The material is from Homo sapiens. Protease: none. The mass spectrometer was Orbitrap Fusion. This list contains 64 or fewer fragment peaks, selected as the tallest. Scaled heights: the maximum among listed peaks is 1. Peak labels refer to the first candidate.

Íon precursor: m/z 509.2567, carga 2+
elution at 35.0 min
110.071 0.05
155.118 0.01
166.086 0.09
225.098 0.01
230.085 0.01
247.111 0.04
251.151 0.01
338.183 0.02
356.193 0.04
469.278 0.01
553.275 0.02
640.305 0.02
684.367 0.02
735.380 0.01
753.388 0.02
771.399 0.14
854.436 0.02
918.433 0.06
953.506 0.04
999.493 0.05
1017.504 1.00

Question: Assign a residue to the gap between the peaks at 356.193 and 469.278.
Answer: With a residue mass of 113.084, leucine or isoleucine (L/I) matches the gap of 113.085.

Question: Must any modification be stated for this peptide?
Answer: Yes; oxidation on M2.

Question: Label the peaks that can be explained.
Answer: y3 +HSL = 356.193; y4 +L = 469.278; y6 +SQ = 684.367; y7 +S = 771.399; y8 +M[Oxidation] = 918.433; b2 +VM[Oxidation] = 247.111; y3-H2O = 338.183; y7-H2O = 753.388; y8-CH4SO = 854.436; b7-CH4SO = 735.380; precursor = 1017.504; immonium H = 110.071

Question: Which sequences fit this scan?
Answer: VM[Oxidation]SSQLHSL
Confidence: 0.99
Not ruled out: nothing close

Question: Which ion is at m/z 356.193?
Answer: Peak m/z 356.193 -> y3: the last 3 residues (HSL), charge 1+.